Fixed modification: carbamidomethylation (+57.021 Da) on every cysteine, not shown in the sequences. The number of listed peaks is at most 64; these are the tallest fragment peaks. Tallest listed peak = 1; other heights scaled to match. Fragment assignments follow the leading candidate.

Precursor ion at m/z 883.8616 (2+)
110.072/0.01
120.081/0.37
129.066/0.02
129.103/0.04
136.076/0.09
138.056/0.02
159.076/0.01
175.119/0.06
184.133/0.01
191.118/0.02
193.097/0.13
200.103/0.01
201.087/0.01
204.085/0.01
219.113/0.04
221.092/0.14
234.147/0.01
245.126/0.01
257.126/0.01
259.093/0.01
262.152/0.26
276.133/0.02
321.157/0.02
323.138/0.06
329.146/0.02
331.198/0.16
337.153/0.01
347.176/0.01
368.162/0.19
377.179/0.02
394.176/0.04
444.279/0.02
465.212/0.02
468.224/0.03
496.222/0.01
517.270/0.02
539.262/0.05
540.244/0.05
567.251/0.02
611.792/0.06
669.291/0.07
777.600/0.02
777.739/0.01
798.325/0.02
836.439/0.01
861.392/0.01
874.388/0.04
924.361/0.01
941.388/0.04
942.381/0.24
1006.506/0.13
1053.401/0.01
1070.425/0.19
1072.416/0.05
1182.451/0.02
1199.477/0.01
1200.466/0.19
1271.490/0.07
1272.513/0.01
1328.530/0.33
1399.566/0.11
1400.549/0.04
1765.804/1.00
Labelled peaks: 175.12 (y1), 262.15 (y2), 377.18 (y3), 540.24 (y4), 669.29 (y5), 798.33 (y6), 942.38 (y8), 1200.47 (y10), 1271.49 (y11), 1328.53 (y12), 1399.57 (y13), 221.09 (b2), 368.16 (b3), 496.22 (b5), 567.25 (b6), 245.13 (y2-NH3), 924.36 (y8-H2O), 1053.40 (y9-H2O), 1182.45 (y10-H2O), 193.10 (a2), 468.22 (a5), 539.26 (a6), 129.07 (internal-AG), 191.12 (internal-FA-CO), 200.10 (internal-AGA), 201.09 (internal-AE), 219.11 (internal-FA), 259.09 (internal-EE), 276.13 (internal-FAG), 329.15 (internal-AGAE), 120.08 (F immonium), 136.08 (Y immonium)
ID: GYFAGAEEGSEEYN(+0.98)SR
Conf.: very strong
Other contenders: none
PTMs: deamidation on N14 | Chemical formula: C75H103N19O31 | Explained intensity: 56%

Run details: The analysed material came from Trypanosoma brucei. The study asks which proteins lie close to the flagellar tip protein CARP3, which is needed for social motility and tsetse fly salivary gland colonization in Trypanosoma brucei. Sample conditions: material: cells; time: bloodstream form. Digestion: trypsin. The data come from Q Exactive. Charge deconvolution was applied to those fragments whose charge was readable.